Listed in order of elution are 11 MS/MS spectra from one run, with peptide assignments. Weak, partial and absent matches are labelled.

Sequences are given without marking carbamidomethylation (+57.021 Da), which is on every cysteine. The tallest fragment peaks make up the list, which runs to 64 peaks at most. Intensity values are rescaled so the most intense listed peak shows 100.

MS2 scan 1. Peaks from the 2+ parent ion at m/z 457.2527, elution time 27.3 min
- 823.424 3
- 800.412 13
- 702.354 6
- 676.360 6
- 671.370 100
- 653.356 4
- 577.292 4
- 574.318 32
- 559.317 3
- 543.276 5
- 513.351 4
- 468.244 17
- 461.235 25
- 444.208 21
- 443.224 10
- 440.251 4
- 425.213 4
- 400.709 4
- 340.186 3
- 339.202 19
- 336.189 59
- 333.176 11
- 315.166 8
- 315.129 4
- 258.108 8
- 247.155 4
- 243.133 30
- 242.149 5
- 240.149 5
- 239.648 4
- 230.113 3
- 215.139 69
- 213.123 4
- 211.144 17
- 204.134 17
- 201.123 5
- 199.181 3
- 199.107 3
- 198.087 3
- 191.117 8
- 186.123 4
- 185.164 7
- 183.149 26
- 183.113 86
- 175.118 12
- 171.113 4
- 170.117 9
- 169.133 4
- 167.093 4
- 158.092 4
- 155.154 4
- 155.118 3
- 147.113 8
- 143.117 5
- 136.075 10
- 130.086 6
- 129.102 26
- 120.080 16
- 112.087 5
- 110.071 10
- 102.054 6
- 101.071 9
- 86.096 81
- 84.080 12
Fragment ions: no ion series assigned
Peptide call: not identified
Measured neutral mass: 912.491 Da

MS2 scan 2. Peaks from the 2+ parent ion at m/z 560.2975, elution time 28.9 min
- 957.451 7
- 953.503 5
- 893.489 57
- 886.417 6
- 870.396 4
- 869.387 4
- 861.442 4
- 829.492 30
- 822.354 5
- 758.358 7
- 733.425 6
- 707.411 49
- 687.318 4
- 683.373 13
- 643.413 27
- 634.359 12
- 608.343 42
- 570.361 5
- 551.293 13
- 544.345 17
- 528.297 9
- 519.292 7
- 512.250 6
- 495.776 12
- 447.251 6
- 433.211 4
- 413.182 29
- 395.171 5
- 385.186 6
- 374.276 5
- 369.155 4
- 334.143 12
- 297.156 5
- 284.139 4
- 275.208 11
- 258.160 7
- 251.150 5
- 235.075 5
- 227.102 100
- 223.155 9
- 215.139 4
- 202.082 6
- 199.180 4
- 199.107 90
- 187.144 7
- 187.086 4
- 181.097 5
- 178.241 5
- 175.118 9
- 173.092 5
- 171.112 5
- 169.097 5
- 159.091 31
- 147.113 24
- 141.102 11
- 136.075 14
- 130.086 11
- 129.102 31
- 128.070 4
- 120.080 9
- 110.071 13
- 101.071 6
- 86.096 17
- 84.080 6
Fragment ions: 147.113 (y1 +K), 275.208 (y2 +K), 374.276 (y3 +V), 608.343 (y5 +SM[+15.9949]), 707.411 (y6 +V), 893.489 (y7 +W), 447.251 (y7²⁺), 227.102 (b2 +[+26.0157]-EA), 413.182 (b3 +W), 512.250 (b4 +V), 129.102 (y1-H2O), 130.086 (y1-NH3), 544.345 (y5-CH4SO), 643.413 (y6-CH4SO), 829.492 (y7-CH4SO), 395.171 (b3-H2O), 128.070 (a1), 199.107 (a2), 385.186 (a3), 528.297 (precursor-CH4SO²⁺), 551.293 (precursor-H2O²⁺), 235.075 (internal SM[+15.9949]), 334.143 (internal VSM[+15.9949]), 433.211 (internal VSM[+15.9949]V), 84.080 (immonium K-NH3), 159.091 (immonium W)
Peptide call: [+26.0157]-EAWVSM[+15.9949]VKK [fair]
Measured neutral mass: 1118.580 Da

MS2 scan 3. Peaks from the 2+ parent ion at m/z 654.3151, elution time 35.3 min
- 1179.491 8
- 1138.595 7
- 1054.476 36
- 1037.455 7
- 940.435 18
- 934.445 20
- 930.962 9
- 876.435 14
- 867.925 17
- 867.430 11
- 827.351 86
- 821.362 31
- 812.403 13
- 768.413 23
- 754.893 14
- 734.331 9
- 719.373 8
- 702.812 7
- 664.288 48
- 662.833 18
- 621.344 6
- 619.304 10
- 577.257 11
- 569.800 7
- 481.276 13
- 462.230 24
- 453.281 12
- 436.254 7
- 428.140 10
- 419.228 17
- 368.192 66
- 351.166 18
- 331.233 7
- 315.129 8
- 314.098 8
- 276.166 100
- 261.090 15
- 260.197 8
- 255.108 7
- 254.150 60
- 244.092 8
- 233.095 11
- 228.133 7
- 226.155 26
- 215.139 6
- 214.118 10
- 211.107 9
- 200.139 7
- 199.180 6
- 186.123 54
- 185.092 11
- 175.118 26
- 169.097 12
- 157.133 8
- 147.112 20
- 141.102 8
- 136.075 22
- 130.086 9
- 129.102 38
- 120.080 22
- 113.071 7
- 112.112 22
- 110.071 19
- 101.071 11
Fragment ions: 175.118 (y1 +R), 276.166 (y2 +T), 462.230 (y4 +AD), 577.257 (y5 +D), 664.288 (y6 +S), 827.351 (y7 +Y), 940.435 (y8 +L), 1054.476 (y9 +N), 254.150 (b2 +[+26.0157]-LN), 368.192 (b3 +N), 481.276 (b4 +L), 1037.455 (y9-NH3), 351.166 (b3-NH3), 112.112 (a1), 226.155 (a2), 453.281 (a4), 200.139 (internal NL-CO), 228.133 (internal NL), 136.075 (immonium Y)
Peptide call: [+26.0157]-LNNLYSDADTR [fair]
Measured neutral mass: 1306.616 Da

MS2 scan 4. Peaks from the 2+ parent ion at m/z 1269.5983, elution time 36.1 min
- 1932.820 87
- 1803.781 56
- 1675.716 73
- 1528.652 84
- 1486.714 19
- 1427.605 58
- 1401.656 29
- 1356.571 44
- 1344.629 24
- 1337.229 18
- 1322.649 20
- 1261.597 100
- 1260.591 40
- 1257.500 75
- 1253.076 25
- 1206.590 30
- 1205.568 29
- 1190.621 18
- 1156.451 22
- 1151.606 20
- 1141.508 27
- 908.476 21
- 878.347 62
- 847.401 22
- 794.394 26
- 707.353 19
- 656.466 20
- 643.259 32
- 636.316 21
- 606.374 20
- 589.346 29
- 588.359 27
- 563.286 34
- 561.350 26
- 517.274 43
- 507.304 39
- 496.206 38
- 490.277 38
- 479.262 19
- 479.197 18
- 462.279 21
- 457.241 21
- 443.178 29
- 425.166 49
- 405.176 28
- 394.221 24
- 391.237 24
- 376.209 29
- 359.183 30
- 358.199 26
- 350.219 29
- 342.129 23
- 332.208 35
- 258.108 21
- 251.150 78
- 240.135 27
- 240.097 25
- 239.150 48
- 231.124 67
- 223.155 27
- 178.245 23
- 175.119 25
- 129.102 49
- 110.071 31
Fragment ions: 175.119 (y1 +R), 517.274 (y5), 1156.451 (y9), 1257.500 (y10 +T), 1356.571 (y11 +V), 1427.605 (y12 +A), 1528.652 (y13 +T), 1675.716 (y14 +F), 1803.781 (y15 +Q), 1932.820 (y16 +E), 1205.568 (y20²⁺), 394.221 (b3 +QKH), 507.304 (b4 +L), 606.374 (b5 +V), 878.347 (y7-NH3), 239.150 (b2-H2O), 240.135 (b2-NH3), 376.209 (b3-H2O), 490.277 (b4-NH3), 588.359 (b5-H2O), 589.346 (b5-NH3), 1260.591 (precursor-H2O²⁺), 223.155 (internal HL-CO), 240.097 (internal EQ-H2O), 251.150 (internal HL), 258.108 (internal EQ), 350.219 (internal HLV), 405.176 (internal EQF), 479.262 (internal HLVE), 110.071 (immonium H)
Peptide call: QKHLVEQFTAVTCTW[+31.9898]CPTGSR [good]
Modifications: dioxidation on W15; Chemical formula: C108H168N32O35S2; Precursor mass error: +1.1 ppm; Measured neutral mass: 2537.182 Da

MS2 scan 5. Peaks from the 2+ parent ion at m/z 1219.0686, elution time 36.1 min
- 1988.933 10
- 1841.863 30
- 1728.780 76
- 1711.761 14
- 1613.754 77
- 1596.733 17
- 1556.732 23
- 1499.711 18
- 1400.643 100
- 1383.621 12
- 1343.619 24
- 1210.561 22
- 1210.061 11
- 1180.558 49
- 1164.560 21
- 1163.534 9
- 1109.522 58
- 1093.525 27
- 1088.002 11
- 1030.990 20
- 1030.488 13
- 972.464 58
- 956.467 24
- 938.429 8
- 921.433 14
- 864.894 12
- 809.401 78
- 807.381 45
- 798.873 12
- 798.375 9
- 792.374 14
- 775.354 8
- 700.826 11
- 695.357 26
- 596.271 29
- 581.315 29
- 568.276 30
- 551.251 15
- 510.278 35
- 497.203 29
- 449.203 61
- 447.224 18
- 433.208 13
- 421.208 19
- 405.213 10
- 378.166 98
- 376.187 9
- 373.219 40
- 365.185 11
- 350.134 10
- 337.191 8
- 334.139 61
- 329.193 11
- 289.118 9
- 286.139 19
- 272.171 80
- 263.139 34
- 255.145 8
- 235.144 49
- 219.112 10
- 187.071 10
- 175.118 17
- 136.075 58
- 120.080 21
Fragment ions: 175.118 (y1 +R), 272.171 (y2 +P), 373.219 (y3 +T), 510.278 (y4 +H), 581.315 (y5 +A), 695.357 (y6 +N), 809.401 (y7 +N), 956.467 (y8 +F), 1093.525 (y9 +H), 1180.558 (y10 +S), 1343.619 (y11 +Y), 1400.643 (y12 +G), 700.826 (y12²⁺), 1499.711 (y13 +V), 1556.732 (y14 +G), 1613.754 (y15 +G), 807.381 (y15²⁺), 1728.780 (y16 +D), 864.894 (y16²⁺), 1841.863 (y17 +I), 921.433 (y17²⁺), 1988.933 (y18 +F), 1030.488 (y19²⁺ +A), 1088.002 (y20²⁺ +D), 263.139 (b2 +YV), 378.166 (b3 +D), 449.203 (b4 +A), 596.271 (b5 +F), 938.429 (b9), 255.145 (y2-NH3), 792.374 (y7-NH3), 1163.534 (y10-NH3), 1383.621 (y12-NH3), 1596.733 (y15-NH3), 798.375 (y15-H2O²⁺), 798.873 (y15-NH3²⁺), 1711.761 (y16-NH3), 235.144 (a2), 421.208 (a4), 568.276 (a5), 1210.061 (precursor-H2O²⁺), 1210.561 (precursor-NH3²⁺), 187.071 (internal DA), 219.112 (internal AF), 286.139 (internal VDA), 334.139 (internal DAF), 376.187 (internal FID), 433.208 (internal VDAF), 447.224 (internal DAFI), 120.080 (immonium F), 136.075 (immonium Y), 1030.990 (y19²⁺ M+1)
Peptide call: YVDAFIDGGVGYSHFNNAHTPR [fair]
Measured neutral mass: 2436.123 Da

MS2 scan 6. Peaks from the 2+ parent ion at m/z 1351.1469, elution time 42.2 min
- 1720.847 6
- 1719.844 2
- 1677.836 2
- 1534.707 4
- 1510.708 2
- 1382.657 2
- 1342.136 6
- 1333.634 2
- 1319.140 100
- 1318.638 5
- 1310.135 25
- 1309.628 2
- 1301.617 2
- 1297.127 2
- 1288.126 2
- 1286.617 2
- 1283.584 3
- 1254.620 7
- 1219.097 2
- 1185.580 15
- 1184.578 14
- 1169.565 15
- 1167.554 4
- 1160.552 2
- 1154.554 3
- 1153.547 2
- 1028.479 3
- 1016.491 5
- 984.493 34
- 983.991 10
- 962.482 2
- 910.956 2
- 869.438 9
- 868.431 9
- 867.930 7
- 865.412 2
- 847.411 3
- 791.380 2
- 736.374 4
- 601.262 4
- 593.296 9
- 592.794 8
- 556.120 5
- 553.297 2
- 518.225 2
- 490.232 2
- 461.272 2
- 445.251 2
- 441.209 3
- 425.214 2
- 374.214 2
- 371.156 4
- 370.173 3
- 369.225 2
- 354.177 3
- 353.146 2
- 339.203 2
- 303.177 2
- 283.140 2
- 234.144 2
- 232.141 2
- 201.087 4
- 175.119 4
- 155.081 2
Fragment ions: 175.119 (y1 +R), 232.141 (y2 +G), 303.177 (y3 +A), 374.214 (y4 +A), 445.251 (y5 +A), 736.374 (y7 +QY), 865.412 (y8 +E), 1184.578 (y10 +YR), 869.438 (y15²⁺), 1016.491 (y17²⁺ +FM[+15.9949]), 1286.617 (y23²⁺), 201.087 (b2 +EA), 847.411 (y8-H2O), 1167.554 (y10-NH3), 1510.708 (y13-NH3), 1719.844 (y15-H2O), 1720.847 (y15-NH3), 1254.620 (y23-CH4SO²⁺), 1319.140 (precursor-CH4SO²⁺), 1342.136 (precursor-H2O²⁺), 1185.580 (y10 M+1)
Peptide call: EAVPGTDFM[+15.9949]PLQ[+0.9840]VDYREQYAAAGR [fair]; alternatively EAVPGTDFM[+15.9949]PLQVDYREQYAAAGR picked at isotope +1 [speculative]
A deamidated peptide is hard to tell from a heavier isotope of the unmodified one.
Protein match: Polyribonucleotide nucleotidyltransferase (pnp, A0A2G9IGZ6); Position in protein: 49-72; Organism: Prevotella intermedia; Measured neutral mass: 2700.279 Da

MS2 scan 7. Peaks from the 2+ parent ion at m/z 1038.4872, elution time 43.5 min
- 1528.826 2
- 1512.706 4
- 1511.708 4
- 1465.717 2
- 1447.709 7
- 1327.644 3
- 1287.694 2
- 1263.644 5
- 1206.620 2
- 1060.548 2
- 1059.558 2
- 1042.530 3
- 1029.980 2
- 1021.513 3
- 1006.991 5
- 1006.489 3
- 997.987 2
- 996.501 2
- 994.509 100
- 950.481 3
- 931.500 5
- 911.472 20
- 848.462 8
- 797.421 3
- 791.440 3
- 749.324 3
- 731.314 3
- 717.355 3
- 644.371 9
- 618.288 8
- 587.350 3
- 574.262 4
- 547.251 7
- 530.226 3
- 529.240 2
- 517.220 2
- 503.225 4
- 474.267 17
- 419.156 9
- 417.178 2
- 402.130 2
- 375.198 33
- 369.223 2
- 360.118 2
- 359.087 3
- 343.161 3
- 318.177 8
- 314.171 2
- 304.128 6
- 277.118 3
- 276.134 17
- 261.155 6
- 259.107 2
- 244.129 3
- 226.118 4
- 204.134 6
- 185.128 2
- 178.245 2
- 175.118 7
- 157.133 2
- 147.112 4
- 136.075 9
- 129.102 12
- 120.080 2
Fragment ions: 147.112 (y1 +K), 204.134 (y2 +G), 261.155 (y3 +G), 318.177 (y4 +G), 375.198 (y5 +G), 474.267 (y6 +V), 587.350 (y7 +I), 644.371 (y8 +G), 791.440 (y9 +F), 848.462 (y10 +G), 1327.644 (y14), 749.324 (b5), 129.102 (y1-H2O), 244.129 (y3-NH3), 931.500 (y11-CH4SO), 1059.558 (y12-CH4SO), 1206.620 (y13-CH4SO), 1263.644 (y14-CH4SO), 731.314 (b5-H2O), 1006.489 (precursor-CH4SO²⁺), 1029.980 (precursor-NH3²⁺), 120.080 (immonium F), 136.075 (immonium Y), 1006.991 (precursor-CH4SO²⁺ M+1)
Peptide call: [+42.0106]-NYDKWGFQM[+15.9949]GFGIVGGGGK [good]; alternatively NYDK[+42.0106]WGFQM[+15.9949]GFGIVGGGGK [speculative]
The peaks do not settle the modification site.
Modifications: acetylation on the N-terminus and oxidation on M9; Chemical formula: C95H134N24O27S; Precursor mass error: +1.3 ppm; Measured neutral mass: 2074.960 Da

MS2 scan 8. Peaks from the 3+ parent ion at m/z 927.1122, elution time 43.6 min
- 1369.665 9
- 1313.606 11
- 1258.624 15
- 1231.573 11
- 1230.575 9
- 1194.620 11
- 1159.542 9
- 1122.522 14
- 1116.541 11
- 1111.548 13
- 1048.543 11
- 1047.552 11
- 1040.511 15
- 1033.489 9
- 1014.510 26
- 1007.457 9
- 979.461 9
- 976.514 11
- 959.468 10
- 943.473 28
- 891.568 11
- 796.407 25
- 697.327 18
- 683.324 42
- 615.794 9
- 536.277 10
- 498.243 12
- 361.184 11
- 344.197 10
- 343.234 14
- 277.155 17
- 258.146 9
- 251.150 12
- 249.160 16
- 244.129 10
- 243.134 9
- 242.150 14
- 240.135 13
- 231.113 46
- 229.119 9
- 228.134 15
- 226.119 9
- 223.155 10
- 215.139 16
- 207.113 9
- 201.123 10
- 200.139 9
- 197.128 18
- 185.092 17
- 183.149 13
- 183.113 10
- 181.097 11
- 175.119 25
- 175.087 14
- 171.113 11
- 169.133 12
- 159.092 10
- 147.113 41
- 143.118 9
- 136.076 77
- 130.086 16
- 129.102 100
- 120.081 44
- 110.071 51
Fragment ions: 147.113 (y1 +K), 536.277 (y4 +M[+15.9949]IE), 1040.511 (y8), 1111.548 (y9 +A), 1258.624 (y10 +F), 1116.541 (b10), 1230.575 (b11 +N), 615.794 (b11²⁺), 697.327 (b12²⁺ +Y), 1122.522 (b19²⁺), 129.102 (y1-H2O), 130.086 (y1-NH3), 258.146 (y2-H2O), 976.514 (y8-CH4SO), 1047.552 (y9-CH4SO), 1194.620 (y10-CH4SO), 1369.665 (y11-NH3), 120.081 (immonium F), 136.076 (immonium Y), 1231.573 (b11 M+1)
Peptide call: [+42.0106]-FGIKPVMGEDNYQFAFNDKM[+15.9949]IEK [speculative]
Measured neutral mass: 2778.315 Da

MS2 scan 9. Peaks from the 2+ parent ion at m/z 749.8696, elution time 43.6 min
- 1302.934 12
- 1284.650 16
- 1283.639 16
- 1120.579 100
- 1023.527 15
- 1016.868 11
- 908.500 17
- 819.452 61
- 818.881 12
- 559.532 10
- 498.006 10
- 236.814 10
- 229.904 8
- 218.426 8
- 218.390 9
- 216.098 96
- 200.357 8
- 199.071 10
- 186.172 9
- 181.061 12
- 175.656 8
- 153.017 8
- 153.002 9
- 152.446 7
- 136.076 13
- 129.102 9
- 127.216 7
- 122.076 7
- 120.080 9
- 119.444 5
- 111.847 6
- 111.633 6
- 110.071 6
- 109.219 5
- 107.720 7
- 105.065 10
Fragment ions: 908.500 (y7), 1023.527 (y8 +D), 1120.579 (y9 +P), 1283.639 (y10 +Y), 216.098 (b2 +SQ), 199.071 (b2-NH3), 136.076 (immonium Y), 1284.650 (y10 M+1)
Peptide call: SQYPDAW[+15.9949]LLYAR [speculative]
Measured neutral mass: 1497.725 Da

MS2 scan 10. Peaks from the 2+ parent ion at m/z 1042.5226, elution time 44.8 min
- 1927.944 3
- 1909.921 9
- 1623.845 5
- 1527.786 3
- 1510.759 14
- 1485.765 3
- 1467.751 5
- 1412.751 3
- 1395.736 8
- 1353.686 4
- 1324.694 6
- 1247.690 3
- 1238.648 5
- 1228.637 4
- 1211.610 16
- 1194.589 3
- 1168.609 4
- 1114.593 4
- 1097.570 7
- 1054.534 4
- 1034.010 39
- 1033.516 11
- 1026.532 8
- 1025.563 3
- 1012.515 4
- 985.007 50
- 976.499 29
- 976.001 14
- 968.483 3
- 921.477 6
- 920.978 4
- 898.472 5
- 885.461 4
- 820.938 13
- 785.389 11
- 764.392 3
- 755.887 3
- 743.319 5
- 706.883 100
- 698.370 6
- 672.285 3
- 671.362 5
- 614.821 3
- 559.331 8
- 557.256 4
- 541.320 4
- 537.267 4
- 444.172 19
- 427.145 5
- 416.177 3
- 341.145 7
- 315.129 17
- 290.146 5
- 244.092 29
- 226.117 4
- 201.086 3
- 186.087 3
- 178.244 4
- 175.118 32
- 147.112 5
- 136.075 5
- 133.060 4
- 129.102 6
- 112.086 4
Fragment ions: 175.118 (y1 +R), 290.146 (y2 +N[+0.9840]), 559.331 (y4 +LR), 1114.593 (y9), 1228.637 (y10 +N), 614.821 (y10²⁺), 671.362 (y11²⁺ +L), 1412.751 (y12 +A), 706.883 (y12²⁺), 1527.786 (y13 +D), 764.392 (y13²⁺), 820.938 (y14²⁺ +I), 885.461 (y15²⁺ +E), 920.978 (y16²⁺ +A), 985.007 (y17²⁺ +Q), 244.092 (b2 +DQ), 315.129 (b3 +A), 444.172 (b4 +E), 557.256 (b5 +I), 672.285 (b6 +D), 743.319 (b7 +A), 1909.921 (b17), 541.320 (y4-H2O), 785.389 (y6-NH3), 898.472 (y7-NH3), 1026.532 (y8-NH3), 1097.570 (y9-NH3), 1211.610 (y10-NH3), 1324.694 (y11-NH3), 1395.736 (y12-NH3), 698.370 (y12-NH3²⁺), 1510.759 (y13-NH3), 755.887 (y13-NH3²⁺), 1623.845 (y14-NH3), 976.001 (y17-H2O²⁺), 976.499 (y17-NH3²⁺), 427.145 (b4-NH3), 416.177 (a4), 1033.516 (precursor-H2O²⁺), 1034.010 (precursor-NH3²⁺), 186.087 (internal NA), 201.086 (internal AE), 112.086 (immonium R-NH3), 921.477 (y16²⁺ M+1)
Peptide call: DQAEIDALNAQINELRN[+0.9840]R [firm]
Modifications: deamidation on N17; Chemical formula: C85H142N28O33; Precursor mass error: +0.6 ppm; Measured neutral mass: 2083.031 Da

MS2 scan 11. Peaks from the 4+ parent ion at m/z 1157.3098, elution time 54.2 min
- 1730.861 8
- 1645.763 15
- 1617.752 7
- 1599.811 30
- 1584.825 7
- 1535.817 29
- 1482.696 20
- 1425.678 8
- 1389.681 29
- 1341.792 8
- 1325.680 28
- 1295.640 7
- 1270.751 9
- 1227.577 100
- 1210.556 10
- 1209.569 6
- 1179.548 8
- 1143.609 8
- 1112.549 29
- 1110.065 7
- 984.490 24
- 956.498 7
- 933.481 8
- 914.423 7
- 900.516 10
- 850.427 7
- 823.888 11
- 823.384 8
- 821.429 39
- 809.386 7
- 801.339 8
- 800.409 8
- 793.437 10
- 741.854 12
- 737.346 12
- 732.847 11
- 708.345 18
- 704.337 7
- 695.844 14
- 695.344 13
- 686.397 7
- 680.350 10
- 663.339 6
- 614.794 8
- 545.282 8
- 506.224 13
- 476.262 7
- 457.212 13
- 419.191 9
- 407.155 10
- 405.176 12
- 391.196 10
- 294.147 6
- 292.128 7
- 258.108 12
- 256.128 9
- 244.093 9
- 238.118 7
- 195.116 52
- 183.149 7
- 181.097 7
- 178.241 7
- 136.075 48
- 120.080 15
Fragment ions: 294.147 (y2 +M[+15.9949]K), 457.212 (y3 +Y), 801.339 (y7), 914.423 (y8 +I), 1179.548 (y10 +HQ), 1389.681 (y12 +PL), 695.344 (y12²⁺), 1599.811 (y14 +PI), 800.409 (y14²⁺), 545.282 (b4), 708.345 (b5 +Y), 821.429 (b6 +L), 984.490 (b7 +Y), 1112.549 (b8 +Q), 1227.577 (b9 +D), 1425.678 (b11 +PT), 1482.696 (b12 +G), 741.854 (b12²⁺), 1645.763 (b13 +Y), 823.384 (b13²⁺), 737.346 (y7-CH4SO), 850.427 (y8-CH4SO), 1325.680 (y12-CH4SO), 1535.817 (y14-CH4SO), 1209.569 (b9-H2O), 1210.556 (b9-NH3), 704.337 (b11-H2O²⁺), 732.847 (b12-H2O²⁺), 680.350 (a5), 793.437 (a6), 956.498 (a7), 238.118 (internal PTG-H2O), 244.093 (internal QD), 256.128 (internal PTG), 258.108 (internal QE), 292.128 (internal YQ), 405.176 (internal FEQ), 407.155 (internal YQD), 419.191 (internal PTGY), 476.262 (internal PLHQ), 506.224 (internal QETF), 686.397 (internal PIPLHQ), 120.080 (immonium F), 136.075 (immonium Y), 695.844 (y12²⁺ M+1), 823.888 (b13²⁺ M+1)
Peptide call: RPYQYLYQDPTGYIFMNQETFEQIPIPLHQITGADYM[+15.9949]K picked at isotope +1 [good]
Modifications: oxidation on M37; Chemical formula: C213H310N50O62S2; Protein match: Elongation factor P (efp, A0A2A6EID5); Position in protein: 68-105; Organism: Prevotella intermedia; Measured neutral mass: 4625.210 Da (M+1 peak)

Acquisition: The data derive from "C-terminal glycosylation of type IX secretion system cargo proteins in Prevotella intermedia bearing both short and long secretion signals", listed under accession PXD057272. The sample analysed here came from Prevotella intermedia ATCC 25611 = DSM 20706. Conditions of this sample: strain: ATCC 25611; medium: brain-heart infusion and tryptic soy broth with hemin, vitamin K and cysteine; time: 24 h growth. Digestion was done with trypsin. The peptides were measured on Orbitrap Fusion Lumos.